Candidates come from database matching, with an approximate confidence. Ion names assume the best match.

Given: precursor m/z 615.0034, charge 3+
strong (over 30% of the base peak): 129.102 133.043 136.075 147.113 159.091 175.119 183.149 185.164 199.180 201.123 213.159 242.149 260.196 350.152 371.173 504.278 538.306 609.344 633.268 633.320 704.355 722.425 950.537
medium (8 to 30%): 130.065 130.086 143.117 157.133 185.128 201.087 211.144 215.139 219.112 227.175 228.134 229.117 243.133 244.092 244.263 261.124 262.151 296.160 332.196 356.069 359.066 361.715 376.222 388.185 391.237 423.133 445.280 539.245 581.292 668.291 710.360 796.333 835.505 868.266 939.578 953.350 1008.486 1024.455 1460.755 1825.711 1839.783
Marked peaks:
147.113,y_1
260.196,y_2
391.237,y_3
538.306,y_4
609.344,y_5
722.425,y_6
361.715,y_6(2+)
835.505,y_7
950.537,y_8
213.159,b_2
376.222,b_3
1008.486,b_8
129.102,y_1-H2O
130.086,y_1-NH3
185.164,a_2
332.196,internal IAF
350.152,internal AFM
371.173,internal PLC[+57.0215]
423.133,internal C[+57.0215]FD
445.280,internal LIAF
633.268,internal PLC[+57.0215]FD
133.043,immonium C(cam)
136.075,immonium Y
Suggested sequence: IVYPLC[+57.0215]FDLIAFMLK - confident
Modifications: carbamidomethylation on C6
Precursor error: +3.3 ppm
Matched intensity: 51%
Bond coverage: 10 of 14
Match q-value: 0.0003
Protein: Adenylosuccinate lyase (purB, B5Y8W3)
Protein's organism: Coprothermobacter proteolyticus
Measured neutral mass: 1841.988 Da

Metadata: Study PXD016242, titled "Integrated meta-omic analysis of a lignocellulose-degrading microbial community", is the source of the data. Experimental condition: organism: SEM1b microbial consortium (Ruminiclostridium thermocellum, Coprothermobacter proteolyticus, Methanothermobacter thermautotrophicus and others); material: cells from culture; medium: spruce cellulose medium; time: 18 h. Digestion of the proteins employed trypsin. MS/MS on Q Exactive, fragmentation by HCD.